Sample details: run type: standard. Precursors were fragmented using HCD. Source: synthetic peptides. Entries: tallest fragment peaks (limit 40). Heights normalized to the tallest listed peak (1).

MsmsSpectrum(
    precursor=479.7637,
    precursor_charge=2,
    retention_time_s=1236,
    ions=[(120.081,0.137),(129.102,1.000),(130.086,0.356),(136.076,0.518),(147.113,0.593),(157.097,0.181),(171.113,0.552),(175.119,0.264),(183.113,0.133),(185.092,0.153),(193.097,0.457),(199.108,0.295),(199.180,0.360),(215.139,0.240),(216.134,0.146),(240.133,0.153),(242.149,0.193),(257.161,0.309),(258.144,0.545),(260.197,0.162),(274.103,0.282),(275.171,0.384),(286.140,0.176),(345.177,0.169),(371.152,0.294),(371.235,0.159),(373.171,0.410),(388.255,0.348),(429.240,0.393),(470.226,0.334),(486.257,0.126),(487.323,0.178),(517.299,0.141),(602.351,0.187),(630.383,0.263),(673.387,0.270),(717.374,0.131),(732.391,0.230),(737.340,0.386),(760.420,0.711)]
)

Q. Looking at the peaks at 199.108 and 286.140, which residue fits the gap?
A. The gap comes to 87.032. The residue that fits is serine (S), residue mass 87.032.

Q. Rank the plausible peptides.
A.
* TPSADVIQK | 0.99

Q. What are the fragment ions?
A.
m/z 129.10: y1-H2O
m/z 130.09: y1-NH3
m/z 147.11: y1
m/z 157.10: int(PS-CO)
m/z 171.11: a2
m/z 185.09: int(PS)
m/z 199.11: b2
m/z 242.15: int(IQ)
m/z 257.16: y2-H2O
m/z 258.14: a3
m/z 274.10: int(SAD)
m/z 275.17: y2
m/z 286.14: b3
m/z 373.17: int(SADV)
m/z 388.26: y3
m/z 429.24: y8++
m/z 470.23: int(PSADV)
m/z 487.32: y4
m/z 602.35: y5
m/z 673.39: y6
m/z 760.42: y7

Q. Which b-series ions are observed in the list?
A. b2 and b3.

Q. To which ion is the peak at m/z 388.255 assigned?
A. m/z 388.255 is assigned as y3, that is, the last 3 residues (IQK), charge 1+.

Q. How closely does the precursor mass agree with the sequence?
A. Taking 479.7638 as the calculated m/z, the error equals -0.3 ppm.